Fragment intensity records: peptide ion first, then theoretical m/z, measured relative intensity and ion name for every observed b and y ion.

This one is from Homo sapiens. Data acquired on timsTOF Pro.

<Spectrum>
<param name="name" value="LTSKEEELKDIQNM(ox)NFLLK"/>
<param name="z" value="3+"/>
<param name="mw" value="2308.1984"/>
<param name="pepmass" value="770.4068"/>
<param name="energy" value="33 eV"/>
<x>260.197 373.281 430.266 520.349 559.309 568.810 587.304 634.392 643.846 688.351 690.371 707.875 746.913 764.896 781.428 817.394 875.956 895.435 895.471 930.478 968.970 1023.529 1025.512 1048.041 1082.054 1251.640</x>
<relInt>856 455 847 616 455 642 642 321 678 241 375 767 589 348 455 446 705 758 232 740 999 241 518 464 490 312</relInt>
<assignment>"y2" "y3" "b4" "y4" "b5" "y9(2+)" "b10(2+)" "y5" "b11(2+)" "b6" "y11(2+)" "b12(2+)" "y12(2+)" "b13(2+)" "y6" "b7" "y14(2+)" "b15(2+)" "y7" "b8" "b16(2+)" "y8" "b17(2+)" "y17(2+)" "b18(2+)" "y10"</assignment>
</Spectrum>

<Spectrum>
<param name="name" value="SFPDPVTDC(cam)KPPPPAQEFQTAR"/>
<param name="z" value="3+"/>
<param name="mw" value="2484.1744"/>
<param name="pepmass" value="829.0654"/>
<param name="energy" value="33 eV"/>
<x>447.187 475.262 544.240 572.791 621.317 622.331 622.784 643.309 669.844 744.356 751.373 813.906 871.420 879.432 921.944 950.469 971.478 1019.414 1020.004 1047.522 1077.518 1126.044 1144.575 1147.509 1241.627 1338.680</x>
<relInt>377 311 148 326 733 429 570 355 451 281 999 215 400 407 318 74 296 266 303 81 222 829 289 81 266 281</relInt>
<assignment>"b4" "y4" "b5" "y10(2+)" "y11(2+)" "y5" "b11(2+)" "b6" "y12(2+)" "b7" "y6" "y14(2+)" "y15(2+)" "y7" "y16(2+)" "y8" "y17(2+)" "b9" "y18(2+)" "y9" "y19(2+)" "y20(2+)" "y10" "b10" "y11" "y12"</assignment>
</Spectrum>

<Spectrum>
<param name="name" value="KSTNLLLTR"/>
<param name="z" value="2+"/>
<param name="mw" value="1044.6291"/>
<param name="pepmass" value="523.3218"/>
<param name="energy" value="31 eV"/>
<x>216.134 276.167 317.182 389.251 502.335 544.309 615.419 657.393 729.462 830.509 871.525 917.541</x>
<relInt>316 512 230 410 999 196 837 580 939 632 213 692</relInt>
<assignment>"b2" "y2" "b3" "y3" "y4" "b5" "y5" "b6" "y6" "y7" "b8" "y8"</assignment>
</Spectrum>

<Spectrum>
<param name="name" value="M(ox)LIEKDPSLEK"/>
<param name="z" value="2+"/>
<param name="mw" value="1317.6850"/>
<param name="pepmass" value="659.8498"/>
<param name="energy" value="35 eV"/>
<x>261.127 276.155 374.211 389.239 476.271 503.253 573.324 631.348 688.351 746.375 816.446 843.428 930.460 945.489 1043.544 1058.573 1171.657 1172.587</x>
<relInt>530 192 348 134 139 129 999 129 172 333 262 68 76 144 98 139 58 121</relInt>
<assignment>"b2" "y2" "b3" "y3" "y4" "b4" "y5" "b5" "y6" "b6" "y7" "b7" "b8" "y8" "b9" "y9" "y10" "b10"</assignment>
</Spectrum>

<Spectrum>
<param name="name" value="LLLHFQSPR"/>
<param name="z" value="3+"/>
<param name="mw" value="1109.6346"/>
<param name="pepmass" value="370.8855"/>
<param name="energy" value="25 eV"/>
<x>359.204 386.198 487.262 634.331 771.390 884.474</x>
<relInt>818 818 999 737 383 222</relInt>
<assignment>"y3" "y6(2+)" "y4" "y5" "y6" "y7"</assignment>
</Spectrum>